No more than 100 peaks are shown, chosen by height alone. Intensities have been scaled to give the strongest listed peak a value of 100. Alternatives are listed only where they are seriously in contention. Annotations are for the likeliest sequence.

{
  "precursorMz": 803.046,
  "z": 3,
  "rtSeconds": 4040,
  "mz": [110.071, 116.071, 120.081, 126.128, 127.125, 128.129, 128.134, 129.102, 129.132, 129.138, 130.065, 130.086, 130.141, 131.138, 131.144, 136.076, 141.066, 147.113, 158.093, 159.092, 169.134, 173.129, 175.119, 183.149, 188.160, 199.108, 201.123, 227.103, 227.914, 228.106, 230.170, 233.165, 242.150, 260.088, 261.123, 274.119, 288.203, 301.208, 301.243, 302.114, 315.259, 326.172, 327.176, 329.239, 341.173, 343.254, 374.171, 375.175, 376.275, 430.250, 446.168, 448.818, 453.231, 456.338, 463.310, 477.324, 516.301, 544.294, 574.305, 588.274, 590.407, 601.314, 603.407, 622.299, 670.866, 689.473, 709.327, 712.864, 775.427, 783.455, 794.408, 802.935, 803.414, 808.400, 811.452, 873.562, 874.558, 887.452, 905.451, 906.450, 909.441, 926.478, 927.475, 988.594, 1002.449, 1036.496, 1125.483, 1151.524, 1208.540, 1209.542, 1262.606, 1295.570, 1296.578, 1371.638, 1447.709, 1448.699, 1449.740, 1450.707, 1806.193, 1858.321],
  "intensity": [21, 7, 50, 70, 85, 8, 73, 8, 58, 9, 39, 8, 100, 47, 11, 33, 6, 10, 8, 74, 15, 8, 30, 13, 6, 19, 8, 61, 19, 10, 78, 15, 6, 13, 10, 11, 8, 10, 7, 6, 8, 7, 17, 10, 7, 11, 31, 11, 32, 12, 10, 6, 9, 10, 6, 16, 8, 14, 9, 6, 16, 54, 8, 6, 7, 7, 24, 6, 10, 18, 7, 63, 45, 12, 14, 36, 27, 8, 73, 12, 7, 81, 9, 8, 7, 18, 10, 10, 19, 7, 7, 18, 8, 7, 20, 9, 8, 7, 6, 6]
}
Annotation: reporter at 126.128 | reporter at 127.125 | reporter at 128.129 | reporter at 128.134 | reporter at 129.132 | reporter at 129.138 | reporter at 130.141 | reporter at 131.138 | reporter at 131.144 | y1-NH3 at 158.093 | imm. W at 159.092 | y1 at 175.119 | cleaved tag at 230.170 | internal SGD at 260.088 | b1 at 301.208 | internal PID at 326.172 | b2 at 430.250 | internal DWSG at 446.168 | y8++ at 453.231 | a3 at 516.301 | b3 at 544.294 | b4 at 601.314 | y5 at 622.299 | y6 at 709.327 | a6 at 783.455 | y7 at 808.400 | b6 at 811.452 | y8 at 905.451 | y8 M+1 at 906.450 | b7 at 926.478 | b7 M+1 at 927.475 | y9 at 1036.496 | y10 at 1151.524 | y11 at 1208.540 | y11 M+1 at 1209.542 | y12 at 1295.570 | y12 M+1 at 1296.578 | b11 at 1371.638
Candidate: [+229.1629]-AENGPIDWSGDMPVSC[+57.0215]SLSR
Estimated probability: 0.99
Alternative assignments: nothing close
Molecular formula: C98[13C]4H160N27[15N]O35S2
Monoisotopic mass: 2406.1147 Da
Intensity explained: 55%
Bond coverage: 15 of 19
From protein: Serine/threonine-protein kinase TBK1 (TBK1, Q9UHD2)
Order taken from the database: P5-I6, C16-S19

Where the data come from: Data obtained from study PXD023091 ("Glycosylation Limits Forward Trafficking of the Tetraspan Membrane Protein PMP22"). The sample is from Homo sapiens. Sample details: strain: HEK293; material: cell lysate; treatment: anti-myc co-immunoprecipitation (PMP22 bait); extract: anti-myc immunoprecipitate; method: TMT 6-plex, MudPIT LC-MS/MS. Enzyme used for proteolysis: trypsin. Fragmentation type: HCD.